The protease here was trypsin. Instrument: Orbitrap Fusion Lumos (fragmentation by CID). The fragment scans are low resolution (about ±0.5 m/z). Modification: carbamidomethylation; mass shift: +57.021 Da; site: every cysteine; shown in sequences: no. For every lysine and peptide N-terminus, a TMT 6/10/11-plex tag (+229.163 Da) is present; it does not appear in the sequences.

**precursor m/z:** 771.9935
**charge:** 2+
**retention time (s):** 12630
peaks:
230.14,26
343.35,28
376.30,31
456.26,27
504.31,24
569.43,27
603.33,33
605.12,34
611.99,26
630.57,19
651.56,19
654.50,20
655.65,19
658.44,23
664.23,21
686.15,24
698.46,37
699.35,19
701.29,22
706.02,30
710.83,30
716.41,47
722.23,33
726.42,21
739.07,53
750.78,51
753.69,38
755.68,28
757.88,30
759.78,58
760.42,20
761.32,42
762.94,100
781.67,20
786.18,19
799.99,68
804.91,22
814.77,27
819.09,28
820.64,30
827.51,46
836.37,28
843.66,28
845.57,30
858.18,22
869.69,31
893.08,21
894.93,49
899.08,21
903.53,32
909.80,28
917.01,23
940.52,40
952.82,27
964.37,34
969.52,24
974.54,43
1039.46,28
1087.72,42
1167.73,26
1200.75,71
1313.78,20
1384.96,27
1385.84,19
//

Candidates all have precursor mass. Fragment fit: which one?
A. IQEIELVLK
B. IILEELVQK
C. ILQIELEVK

B, namely IILEELVQK.

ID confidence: firm, 99%
Marked peaks:
y1	376.30
y2	504.31
y3	603.33
y4	716.41
y5	845.57
y6	974.54
y7	1087.72
y8	1200.75
b1	343.35
b2	456.26
b3	569.43
b4	698.46
b5	827.51
b6	940.52
b8	1167.73
precursor-H2O 2+	762.94
b4 isotope	699.35